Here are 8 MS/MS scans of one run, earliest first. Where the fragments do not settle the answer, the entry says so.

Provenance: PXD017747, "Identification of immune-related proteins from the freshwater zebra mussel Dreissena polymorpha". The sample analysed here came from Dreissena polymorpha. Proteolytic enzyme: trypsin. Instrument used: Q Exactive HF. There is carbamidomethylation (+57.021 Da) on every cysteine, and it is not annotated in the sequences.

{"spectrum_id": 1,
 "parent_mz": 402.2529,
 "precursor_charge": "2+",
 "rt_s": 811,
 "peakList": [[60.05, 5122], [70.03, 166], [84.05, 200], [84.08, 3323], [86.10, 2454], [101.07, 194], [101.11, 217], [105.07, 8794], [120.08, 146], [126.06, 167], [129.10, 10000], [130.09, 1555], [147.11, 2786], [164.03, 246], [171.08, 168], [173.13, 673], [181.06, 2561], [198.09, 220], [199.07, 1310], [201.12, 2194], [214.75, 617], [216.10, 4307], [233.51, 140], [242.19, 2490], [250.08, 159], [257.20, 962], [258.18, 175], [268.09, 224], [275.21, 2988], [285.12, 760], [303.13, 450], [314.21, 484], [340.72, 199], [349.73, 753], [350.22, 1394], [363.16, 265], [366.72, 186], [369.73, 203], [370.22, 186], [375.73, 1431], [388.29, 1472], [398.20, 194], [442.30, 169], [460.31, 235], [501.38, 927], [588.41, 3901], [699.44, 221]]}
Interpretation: SQSLLKK
Confidence in the match: 90%
Calculated mass: 802.4913 Da
Order not fixed by the main ion series: S1-Q2
Peak labels: a1 at 60.05, imm. Q-NH3 at 84.05, imm. K-NH3 at 84.08, imm. L/I at 86.10, imm. Q at 101.07, imm. K at 101.11, y1-H2O at 129.10, y1-NH3 at 130.09, y1 at 147.11, int(SL-CO) at 173.13, b2-H2O at 198.09, b2-NH3 at 199.07, int(SL) at 201.12, b2 at 216.10, int(LK) at 242.19, y2-H2O at 257.20, y2-NH3 at 258.18, y2 at 275.21, b3-H2O at 285.12, b3 at 303.13, int(SLL) at 314.21, y6-H2O++ at 349.73, y6-NH3++ at 350.22, y3 at 388.29, b4-H2O at 398.20, int(SLLK) at 442.30, y4 at 501.38, y5 at 588.41, y6-NH3 at 699.44

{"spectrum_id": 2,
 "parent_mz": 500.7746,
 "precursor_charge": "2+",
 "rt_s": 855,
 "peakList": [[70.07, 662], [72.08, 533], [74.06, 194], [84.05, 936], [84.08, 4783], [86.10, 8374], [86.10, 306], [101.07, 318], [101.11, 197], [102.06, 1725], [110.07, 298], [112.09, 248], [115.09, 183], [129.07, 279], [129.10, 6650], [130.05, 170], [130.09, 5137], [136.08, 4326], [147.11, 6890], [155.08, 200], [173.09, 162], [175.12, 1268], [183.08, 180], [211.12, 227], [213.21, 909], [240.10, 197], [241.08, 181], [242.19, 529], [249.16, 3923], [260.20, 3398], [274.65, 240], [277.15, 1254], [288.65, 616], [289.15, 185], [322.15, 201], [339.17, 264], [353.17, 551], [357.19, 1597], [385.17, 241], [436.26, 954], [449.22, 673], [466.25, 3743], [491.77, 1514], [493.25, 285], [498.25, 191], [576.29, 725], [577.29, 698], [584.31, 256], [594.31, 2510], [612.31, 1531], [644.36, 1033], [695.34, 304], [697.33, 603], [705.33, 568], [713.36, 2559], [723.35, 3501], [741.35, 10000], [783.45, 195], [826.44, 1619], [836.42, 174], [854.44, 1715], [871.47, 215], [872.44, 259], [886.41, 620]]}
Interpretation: unidentified

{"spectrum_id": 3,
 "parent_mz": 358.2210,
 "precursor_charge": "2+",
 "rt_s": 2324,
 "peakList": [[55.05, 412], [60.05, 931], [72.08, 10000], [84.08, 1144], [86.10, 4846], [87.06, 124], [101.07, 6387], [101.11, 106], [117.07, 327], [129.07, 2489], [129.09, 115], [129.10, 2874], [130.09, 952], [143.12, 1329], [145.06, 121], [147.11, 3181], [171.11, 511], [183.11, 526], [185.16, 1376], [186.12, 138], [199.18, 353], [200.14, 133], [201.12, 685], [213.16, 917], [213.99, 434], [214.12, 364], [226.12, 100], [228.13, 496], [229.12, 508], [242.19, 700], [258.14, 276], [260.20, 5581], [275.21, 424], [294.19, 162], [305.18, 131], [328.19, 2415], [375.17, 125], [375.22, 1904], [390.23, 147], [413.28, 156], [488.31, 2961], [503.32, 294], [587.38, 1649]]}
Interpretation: GAVLDIK
Confidence in the match: 80%
Competing matches: something unlisted [20%]
Peak labels: imm. V at 72.08, imm. K-NH3 at 84.08, imm. L/I at 86.10, a2 at 101.07, imm. K at 101.11, b2 at 129.07, y1-H2O at 129.10, y1-NH3 at 130.09, int(AV-CO) at 143.12, y1 at 147.11, int(AV) at 171.11, int(VL-CO) at 185.16, a3 at 200.14, int(LD-CO) at 201.12, int(VL) at 213.16, b3 at 228.13, int(LD) at 229.12, y2-H2O at 242.19, y2 at 260.20, y5++ at 294.19, int(VLD) at 328.19, y3 at 375.22, y4 at 488.31, y5 at 587.38

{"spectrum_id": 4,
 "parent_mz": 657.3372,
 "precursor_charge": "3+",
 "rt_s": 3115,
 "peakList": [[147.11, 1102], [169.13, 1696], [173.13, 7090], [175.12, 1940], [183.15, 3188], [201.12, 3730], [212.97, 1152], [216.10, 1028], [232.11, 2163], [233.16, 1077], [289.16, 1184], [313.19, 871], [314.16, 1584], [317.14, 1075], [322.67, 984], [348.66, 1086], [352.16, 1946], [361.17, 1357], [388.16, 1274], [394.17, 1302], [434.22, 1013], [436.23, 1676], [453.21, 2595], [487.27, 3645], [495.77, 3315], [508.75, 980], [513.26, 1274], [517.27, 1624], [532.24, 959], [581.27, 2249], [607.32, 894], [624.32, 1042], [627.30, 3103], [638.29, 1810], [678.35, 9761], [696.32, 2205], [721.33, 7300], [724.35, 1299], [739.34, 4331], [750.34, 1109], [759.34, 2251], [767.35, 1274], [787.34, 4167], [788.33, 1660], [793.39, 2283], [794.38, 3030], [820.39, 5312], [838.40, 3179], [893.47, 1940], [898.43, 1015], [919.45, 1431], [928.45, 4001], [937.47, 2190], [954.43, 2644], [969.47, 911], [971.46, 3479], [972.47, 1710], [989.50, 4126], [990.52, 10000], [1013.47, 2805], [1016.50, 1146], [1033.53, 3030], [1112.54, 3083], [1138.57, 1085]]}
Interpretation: unassigned

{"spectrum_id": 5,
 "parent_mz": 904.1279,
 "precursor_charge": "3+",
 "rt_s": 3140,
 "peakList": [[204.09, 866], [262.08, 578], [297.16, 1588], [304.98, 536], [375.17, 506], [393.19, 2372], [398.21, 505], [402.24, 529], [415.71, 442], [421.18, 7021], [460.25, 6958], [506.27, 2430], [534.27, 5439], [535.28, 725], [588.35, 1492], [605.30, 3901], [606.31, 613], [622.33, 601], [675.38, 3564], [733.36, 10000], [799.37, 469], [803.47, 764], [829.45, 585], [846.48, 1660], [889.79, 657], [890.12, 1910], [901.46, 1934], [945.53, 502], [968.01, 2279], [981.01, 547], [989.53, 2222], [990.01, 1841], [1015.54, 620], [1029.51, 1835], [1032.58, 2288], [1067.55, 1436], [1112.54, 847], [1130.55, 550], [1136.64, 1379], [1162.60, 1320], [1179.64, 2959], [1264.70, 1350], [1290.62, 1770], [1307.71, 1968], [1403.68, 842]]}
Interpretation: no reliable match

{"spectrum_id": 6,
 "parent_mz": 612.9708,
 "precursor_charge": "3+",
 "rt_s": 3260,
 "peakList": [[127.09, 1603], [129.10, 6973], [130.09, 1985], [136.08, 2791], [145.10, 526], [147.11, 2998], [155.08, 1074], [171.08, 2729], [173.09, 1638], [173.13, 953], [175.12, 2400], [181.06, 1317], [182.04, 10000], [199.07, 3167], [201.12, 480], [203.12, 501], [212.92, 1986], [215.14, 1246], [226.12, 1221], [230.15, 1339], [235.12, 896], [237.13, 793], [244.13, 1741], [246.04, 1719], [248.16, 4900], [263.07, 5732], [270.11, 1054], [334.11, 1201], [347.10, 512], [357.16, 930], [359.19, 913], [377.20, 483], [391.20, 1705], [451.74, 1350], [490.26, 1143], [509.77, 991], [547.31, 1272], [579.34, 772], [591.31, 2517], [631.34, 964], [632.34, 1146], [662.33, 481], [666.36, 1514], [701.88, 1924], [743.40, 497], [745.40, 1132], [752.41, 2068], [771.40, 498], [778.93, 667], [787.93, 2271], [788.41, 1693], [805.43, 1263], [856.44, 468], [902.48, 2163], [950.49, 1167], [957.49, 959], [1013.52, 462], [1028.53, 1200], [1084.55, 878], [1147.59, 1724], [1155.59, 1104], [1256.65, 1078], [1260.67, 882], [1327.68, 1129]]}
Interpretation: unidentified

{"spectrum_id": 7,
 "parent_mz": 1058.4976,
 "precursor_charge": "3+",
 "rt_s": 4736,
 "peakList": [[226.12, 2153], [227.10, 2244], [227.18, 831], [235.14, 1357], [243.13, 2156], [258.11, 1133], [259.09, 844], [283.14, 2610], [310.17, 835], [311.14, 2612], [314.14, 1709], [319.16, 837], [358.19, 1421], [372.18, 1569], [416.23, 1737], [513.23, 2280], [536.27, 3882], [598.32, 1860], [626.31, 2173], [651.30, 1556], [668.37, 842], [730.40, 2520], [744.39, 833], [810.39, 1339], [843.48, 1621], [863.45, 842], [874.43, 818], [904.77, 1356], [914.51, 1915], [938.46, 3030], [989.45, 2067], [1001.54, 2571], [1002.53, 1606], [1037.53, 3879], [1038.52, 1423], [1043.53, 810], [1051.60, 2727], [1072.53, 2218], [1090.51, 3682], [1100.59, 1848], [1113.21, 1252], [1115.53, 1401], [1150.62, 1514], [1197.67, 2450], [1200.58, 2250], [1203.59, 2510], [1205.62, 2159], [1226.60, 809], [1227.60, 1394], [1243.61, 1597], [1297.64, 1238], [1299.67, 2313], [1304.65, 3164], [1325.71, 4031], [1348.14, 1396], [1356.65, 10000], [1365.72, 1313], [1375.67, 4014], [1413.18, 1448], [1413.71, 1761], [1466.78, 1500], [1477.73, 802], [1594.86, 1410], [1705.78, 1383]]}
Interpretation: no peptide assigned

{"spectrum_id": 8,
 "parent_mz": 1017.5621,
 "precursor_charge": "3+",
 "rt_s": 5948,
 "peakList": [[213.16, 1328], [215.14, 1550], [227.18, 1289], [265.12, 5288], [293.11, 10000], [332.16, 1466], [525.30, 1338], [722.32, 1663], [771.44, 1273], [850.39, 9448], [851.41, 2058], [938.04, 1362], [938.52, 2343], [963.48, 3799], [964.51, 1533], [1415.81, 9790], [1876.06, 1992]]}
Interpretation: no peptide assigned